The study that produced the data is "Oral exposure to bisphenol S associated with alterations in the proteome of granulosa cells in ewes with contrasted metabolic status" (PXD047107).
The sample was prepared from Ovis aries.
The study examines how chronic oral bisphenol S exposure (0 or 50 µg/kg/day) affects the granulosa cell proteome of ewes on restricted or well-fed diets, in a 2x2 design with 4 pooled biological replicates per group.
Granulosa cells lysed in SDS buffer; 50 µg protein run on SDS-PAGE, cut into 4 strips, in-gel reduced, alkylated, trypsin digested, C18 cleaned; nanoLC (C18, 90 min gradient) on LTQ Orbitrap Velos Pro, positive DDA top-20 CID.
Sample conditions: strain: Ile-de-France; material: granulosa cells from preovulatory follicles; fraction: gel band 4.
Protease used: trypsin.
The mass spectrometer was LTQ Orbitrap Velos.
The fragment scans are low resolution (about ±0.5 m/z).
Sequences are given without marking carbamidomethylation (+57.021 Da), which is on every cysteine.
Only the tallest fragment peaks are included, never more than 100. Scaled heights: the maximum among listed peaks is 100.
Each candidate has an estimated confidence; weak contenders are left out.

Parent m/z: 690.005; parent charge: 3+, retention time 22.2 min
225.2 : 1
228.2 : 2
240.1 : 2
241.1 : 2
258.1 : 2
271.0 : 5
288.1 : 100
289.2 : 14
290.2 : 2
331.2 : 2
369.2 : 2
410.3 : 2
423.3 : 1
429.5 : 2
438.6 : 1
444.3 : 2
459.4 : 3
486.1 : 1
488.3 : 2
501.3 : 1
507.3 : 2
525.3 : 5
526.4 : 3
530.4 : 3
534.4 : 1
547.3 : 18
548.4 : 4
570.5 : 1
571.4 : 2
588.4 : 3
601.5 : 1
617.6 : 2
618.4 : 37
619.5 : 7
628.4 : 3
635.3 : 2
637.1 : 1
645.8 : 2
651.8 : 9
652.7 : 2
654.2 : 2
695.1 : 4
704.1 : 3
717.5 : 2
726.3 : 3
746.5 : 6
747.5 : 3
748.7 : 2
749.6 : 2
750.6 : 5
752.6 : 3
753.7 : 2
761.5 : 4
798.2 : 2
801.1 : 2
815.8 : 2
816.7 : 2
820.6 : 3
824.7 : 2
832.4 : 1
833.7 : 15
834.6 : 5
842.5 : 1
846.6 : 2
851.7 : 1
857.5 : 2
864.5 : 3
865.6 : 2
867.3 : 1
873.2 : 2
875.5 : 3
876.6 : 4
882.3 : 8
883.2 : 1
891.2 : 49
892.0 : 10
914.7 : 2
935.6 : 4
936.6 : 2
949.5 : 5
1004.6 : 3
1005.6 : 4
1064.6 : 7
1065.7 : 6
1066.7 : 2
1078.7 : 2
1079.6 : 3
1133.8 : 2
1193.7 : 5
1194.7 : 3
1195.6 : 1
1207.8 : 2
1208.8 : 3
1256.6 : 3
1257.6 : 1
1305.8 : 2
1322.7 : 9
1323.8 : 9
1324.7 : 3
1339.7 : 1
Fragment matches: y2 +LR = 288.1, y5 +GSD = 547.3, y6 +A = 618.4, y7 +K = 746.5, y8 +E = 875.5, y9 +E = 1004.6, b5 = 525.3, b7 +PQ = 750.6, b8 +N = 864.5, b9 +A = 935.6, b10 +E = 1064.6, b11 +E = 1193.7, b12 +E = 1322.7, b14 2+ +KA = 761.5, b16 2+ +GS = 833.7, b17 2+ +D = 891.2, y5-NH3 = 530.4, b17-H2O 2+ = 882.3, y18 3+ or y12-NH3 2+ = 651.8, y5 isotope = 548.4, y6 isotope = 619.5, y7 isotope = 747.5, b8 isotope = 865.6, b9 isotope = 936.6, b10 isotope = 1065.7, b11 isotope = 1194.7, b12 isotope = 1323.8
Call: DGPVRPQNAEEEKAGSDLR
Estimated confidence: firm, 99%
Could also be: none found
Modified residues: none
Chemical formula: C84H138N28O33
Explained intensity: 65%
Precursor neutral mass: 2066.993 Da
Residues the ladder does not order: D1-R5, P6-Q7, G15-S16, L18-R19